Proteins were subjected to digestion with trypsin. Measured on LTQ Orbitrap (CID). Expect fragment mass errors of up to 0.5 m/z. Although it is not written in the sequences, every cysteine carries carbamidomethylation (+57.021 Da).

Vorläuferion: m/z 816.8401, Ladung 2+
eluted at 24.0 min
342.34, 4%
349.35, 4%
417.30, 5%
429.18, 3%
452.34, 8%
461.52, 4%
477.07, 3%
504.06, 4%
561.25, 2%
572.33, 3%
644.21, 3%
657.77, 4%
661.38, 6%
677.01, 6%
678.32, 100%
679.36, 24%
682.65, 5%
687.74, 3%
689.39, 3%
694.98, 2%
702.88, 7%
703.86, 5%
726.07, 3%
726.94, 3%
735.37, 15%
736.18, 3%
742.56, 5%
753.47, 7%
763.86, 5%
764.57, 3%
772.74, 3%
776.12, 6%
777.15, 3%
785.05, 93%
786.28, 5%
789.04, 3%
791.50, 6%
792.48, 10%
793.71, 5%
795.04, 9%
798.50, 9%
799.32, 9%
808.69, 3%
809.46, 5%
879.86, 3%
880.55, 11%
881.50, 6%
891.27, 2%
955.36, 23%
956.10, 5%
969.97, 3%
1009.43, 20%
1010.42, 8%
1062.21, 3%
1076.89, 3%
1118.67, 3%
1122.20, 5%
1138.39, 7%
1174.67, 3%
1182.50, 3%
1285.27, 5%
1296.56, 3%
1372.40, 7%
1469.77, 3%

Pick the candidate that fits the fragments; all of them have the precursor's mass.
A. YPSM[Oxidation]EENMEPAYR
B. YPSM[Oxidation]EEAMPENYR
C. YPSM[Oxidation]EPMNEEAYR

Candidate B. How many b and y ions does each candidate match? 8 for A, 12 for B and 6 for C.

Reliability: 99%
Fragment annotation: y(3) at 452.34, b(4)-H2O at 477.07, y(5)-NH3 at 661.38, y(5) at 678.32, y(5) 13C at 679.36, y(12)++ or b(6)-H2O at 735.37, b(6) at 753.47, y(6)-H2O at 791.50, y(6)-NH3 at 792.48, y(6) at 809.46, y(7) at 880.55, y(7) 13C at 881.50, b(8) at 955.36, y(8) at 1009.43, y(8) 13C at 1010.42, y(9) at 1138.39, y(11) at 1372.40